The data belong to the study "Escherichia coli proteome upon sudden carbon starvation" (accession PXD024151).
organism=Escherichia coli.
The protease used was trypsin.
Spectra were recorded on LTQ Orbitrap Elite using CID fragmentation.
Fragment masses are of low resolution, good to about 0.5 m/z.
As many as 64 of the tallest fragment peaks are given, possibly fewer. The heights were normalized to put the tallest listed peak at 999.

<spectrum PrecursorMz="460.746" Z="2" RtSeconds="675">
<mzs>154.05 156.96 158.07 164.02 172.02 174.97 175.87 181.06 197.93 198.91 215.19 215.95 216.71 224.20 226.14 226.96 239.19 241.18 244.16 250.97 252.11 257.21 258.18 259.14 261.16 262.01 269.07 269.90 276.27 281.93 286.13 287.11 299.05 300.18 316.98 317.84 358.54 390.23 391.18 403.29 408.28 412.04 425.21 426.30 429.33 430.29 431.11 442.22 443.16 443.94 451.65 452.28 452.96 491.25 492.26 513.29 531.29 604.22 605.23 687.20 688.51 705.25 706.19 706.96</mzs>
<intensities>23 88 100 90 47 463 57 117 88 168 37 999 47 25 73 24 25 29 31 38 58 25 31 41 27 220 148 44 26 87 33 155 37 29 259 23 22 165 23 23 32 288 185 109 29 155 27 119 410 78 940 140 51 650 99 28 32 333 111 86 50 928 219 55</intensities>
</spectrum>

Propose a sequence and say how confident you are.
SQTITQSR [99%]

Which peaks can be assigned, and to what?
156.96 is y1-18, 158.07 is y1-17, 174.97 is y1, 197.93 is b2-18, 198.91 is b2-17, 215.95 is b2, 262.01 is y2, 299.05 is b3-18, 316.98 is b3, 390.23 is y3, 391.18 is y3 isotope, 412.04 is b4-18, 451.65 is parent-18^2, 491.25 is y4, 492.26 is y4 isotope, 531.29 is b5, 604.22 is y5, 605.23 is y5 isotope, 705.25 is y6, 706.19 is y6 isotope

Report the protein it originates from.
Malate synthase G (glcB, P37330), residues 2 to 9.

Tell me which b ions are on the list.
b2, b3 and b5.

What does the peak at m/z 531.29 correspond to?
Ion b5 is the peak at m/z 531.29: the first 5 residues (SQTIT), charge 1+.

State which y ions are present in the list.
y1, y2, y3, y4, y5 and y6.